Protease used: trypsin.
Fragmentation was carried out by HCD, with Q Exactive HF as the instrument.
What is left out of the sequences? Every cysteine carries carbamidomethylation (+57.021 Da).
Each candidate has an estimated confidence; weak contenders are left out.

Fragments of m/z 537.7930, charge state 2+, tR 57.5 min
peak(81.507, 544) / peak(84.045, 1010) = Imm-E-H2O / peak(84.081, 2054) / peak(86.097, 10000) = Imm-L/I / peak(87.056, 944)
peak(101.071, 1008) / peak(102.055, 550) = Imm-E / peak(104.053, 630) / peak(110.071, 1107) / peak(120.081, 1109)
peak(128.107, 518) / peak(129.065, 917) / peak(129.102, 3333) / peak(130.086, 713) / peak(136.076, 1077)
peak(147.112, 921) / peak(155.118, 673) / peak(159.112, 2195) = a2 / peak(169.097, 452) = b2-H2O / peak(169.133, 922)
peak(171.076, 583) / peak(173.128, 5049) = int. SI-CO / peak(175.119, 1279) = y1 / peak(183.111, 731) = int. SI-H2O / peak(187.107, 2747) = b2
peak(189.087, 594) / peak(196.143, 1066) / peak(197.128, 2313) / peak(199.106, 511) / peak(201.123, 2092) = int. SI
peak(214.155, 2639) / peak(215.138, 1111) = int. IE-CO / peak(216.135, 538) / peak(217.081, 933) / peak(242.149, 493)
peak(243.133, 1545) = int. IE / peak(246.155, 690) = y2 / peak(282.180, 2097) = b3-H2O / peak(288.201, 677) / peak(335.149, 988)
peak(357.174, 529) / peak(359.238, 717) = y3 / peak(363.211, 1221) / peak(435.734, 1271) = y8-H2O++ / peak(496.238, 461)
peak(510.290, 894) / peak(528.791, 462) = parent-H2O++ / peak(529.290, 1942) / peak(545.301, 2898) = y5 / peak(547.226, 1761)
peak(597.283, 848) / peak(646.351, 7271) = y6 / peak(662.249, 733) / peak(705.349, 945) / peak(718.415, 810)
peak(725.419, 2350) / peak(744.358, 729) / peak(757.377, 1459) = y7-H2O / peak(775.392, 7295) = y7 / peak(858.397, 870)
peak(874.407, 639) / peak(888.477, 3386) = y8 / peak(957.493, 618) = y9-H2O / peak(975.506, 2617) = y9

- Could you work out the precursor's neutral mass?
  It is 1073.571 Da, since (m/z − 1.00728) × 2 gives that value.

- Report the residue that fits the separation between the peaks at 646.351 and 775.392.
  With a residue mass of 129.043, glutamate (E) matches the gap of 129.041.

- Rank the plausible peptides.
  VSIETGEIAR (99%)

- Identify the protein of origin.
  Polyribonucleotide nucleotidyltransferase (pnp, A0A9E4NM29, Candidatus Thiodiazotropha), residues 15 to 24.

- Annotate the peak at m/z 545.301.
  m/z 545.301 is assigned as y5, that is, the last 5 residues (GEIAR), charge 1+.

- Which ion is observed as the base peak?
  At m/z 86.097 the ion is Imm-L/I, which denotes the immonium ion of leucine or isoleucine.